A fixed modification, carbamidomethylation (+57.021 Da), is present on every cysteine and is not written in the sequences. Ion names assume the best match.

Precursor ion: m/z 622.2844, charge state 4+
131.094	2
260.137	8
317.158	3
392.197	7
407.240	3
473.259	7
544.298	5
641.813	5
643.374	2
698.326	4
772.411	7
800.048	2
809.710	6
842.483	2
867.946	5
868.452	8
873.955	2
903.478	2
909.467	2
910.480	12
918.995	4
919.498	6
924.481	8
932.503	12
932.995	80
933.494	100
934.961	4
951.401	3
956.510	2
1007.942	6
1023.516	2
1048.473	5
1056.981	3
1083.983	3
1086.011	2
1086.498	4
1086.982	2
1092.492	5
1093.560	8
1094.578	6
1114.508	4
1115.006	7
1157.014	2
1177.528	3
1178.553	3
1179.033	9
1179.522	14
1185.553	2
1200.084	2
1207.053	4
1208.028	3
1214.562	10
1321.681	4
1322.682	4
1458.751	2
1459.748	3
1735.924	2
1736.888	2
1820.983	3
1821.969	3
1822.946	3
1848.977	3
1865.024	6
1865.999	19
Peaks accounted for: 131.094 z1, 260.137 z2, 317.158 z3, 392.197 c3, 473.259 z4, 698.326 z12++, 951.401 c16++, 1007.942 c17++, 1048.473 z18++, 1092.492 c9, 1114.508 c19++, 1115.006 c19++ 13C, 1179.033 c20++
ID: TICDWEGGREPPNDPCLRGEK (prob. 0.90)
Elemental formula: C103H160N32O36S2; Calculated monoisotopic mass: 2485.1114 Da; Error: -1.2 ppm; Share of listed intensity explained: 15%; From protein: Cytoplasmic FMR1-interacting protein 2 (Cyfip2, Q5SQX6); Organism: Mus musculus; Measured neutral mass: 2485.108 Da; Residues whose order the peaks leave open: T1-C3, D4-R9, E10-C16

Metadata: Source species: Mus musculus. Enzyme used for proteolysis: trypsin. The instrument was LTQ Orbitrap Elite, and the fragmentation method was ETD.